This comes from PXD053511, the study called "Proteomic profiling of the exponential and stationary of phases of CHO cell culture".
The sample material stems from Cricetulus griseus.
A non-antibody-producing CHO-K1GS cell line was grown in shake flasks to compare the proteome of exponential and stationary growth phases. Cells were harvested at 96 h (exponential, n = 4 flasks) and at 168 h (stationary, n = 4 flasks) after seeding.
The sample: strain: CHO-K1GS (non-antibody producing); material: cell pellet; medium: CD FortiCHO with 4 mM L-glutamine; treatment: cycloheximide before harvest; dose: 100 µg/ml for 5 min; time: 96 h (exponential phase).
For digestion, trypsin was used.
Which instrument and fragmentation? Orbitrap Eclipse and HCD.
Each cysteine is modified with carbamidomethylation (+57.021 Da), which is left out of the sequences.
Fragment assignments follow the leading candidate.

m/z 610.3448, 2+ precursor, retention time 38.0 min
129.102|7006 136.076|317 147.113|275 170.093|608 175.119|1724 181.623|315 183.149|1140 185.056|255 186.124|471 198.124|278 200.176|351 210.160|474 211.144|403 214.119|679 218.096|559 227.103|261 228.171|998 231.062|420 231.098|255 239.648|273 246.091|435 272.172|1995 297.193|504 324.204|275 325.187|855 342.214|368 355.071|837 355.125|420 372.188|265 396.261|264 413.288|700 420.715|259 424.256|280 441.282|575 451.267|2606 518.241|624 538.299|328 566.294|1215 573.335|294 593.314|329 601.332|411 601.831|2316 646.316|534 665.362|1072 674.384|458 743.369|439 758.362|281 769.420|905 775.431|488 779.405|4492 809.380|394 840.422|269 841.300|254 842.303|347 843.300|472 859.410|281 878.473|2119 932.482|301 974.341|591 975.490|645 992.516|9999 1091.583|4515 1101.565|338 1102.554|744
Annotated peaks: 175.119 y1 +R, 451.267 y3 +YI, 566.294 y4 +D, 665.362 y5 +V, 779.405 y6 +N, 878.473 y7 +V, 992.516 y8 +N, 1091.583 y9 +V, 228.171 b2 +KV, 342.214 b3 +N, 441.282 b4 +V, 769.420 b7 +NVD, 932.482 b8 +Y, 975.490 y8-NH3, 210.160 b2-H2O, 211.144 b2-NH3, 324.204 b3-H2O, 325.187 b3-NH3, 424.256 b4-NH3, 538.299 b5-NH3, 200.176 a2, 413.288 a4, 601.831 precursor-NH3++, 186.124 int VN-CO, 214.119 int VN, 136.076 Y immonium
Top candidate: KVNVNVDYIR [0.99]
Mods: none
Calculated mass: 1218.6721 Da
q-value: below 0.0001
Measured neutral mass: 1218.675 Da